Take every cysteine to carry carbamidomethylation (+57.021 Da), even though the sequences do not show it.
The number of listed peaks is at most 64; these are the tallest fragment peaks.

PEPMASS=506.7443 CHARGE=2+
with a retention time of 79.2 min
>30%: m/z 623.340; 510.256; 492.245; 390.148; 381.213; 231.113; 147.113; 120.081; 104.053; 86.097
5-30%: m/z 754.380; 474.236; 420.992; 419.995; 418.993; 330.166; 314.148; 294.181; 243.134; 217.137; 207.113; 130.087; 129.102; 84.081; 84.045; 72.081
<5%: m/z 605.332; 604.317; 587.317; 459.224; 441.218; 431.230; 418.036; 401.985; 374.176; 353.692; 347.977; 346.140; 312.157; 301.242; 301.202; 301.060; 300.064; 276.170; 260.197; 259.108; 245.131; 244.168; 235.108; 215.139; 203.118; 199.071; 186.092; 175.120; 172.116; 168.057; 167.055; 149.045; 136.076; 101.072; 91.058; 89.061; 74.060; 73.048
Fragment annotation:
| m/z | ion |
|---|---|
| 147.113 | y1+ |
| 294.181 | y2+ |
| 381.213 | y3+ |
| 510.256 | y4+ |
| 623.340 | y5+ |
| 754.380 | y6+ |
| 259.108 | b2+ |
| 390.148 | b3+ |
| 129.102 | y1-H2O+ |
| 130.087 | y1-NH3+ |
| 276.170 | y2-H2O+ |
| 492.245 | y4-H2O+ |
| 605.332 | y5-H2O+ |
| 84.045 | a1+ |
| 231.113 | a2+ |
| 207.113 | internal SF-CO |
| 215.139 | internal LE-CO |
| 217.137 | internal ML-CO |
| 235.108 | internal SF |
| 243.134 | internal LE |
| 245.131 | internal ML |
| 312.157 | internal LES-H2O |
| 330.166 | internal LES |
| 374.176 | internal MLE |
| 84.081 | imm. K-NH3 |
| 86.097 | imm. L/I |
| 101.072 | imm. Q |
| 104.053 | imm. M |
| 120.081 | imm. F |
Leading candidate: [-17.0265]-QFMLESFK (very high, 99%)
PTMs: cyclisation to pyroglutamate on the N-terminus | Formula: C48H69N9O13S | Monoisotopic mass: 1011.4736 Da

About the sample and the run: The sample was prepared from Segatella baroniae B14. Recorded for this sample: strain: B14; material: cells; medium: M2-B. The digesting enzyme was trypsin. How were the spectra acquired? On Q Exactive HF, using HCD.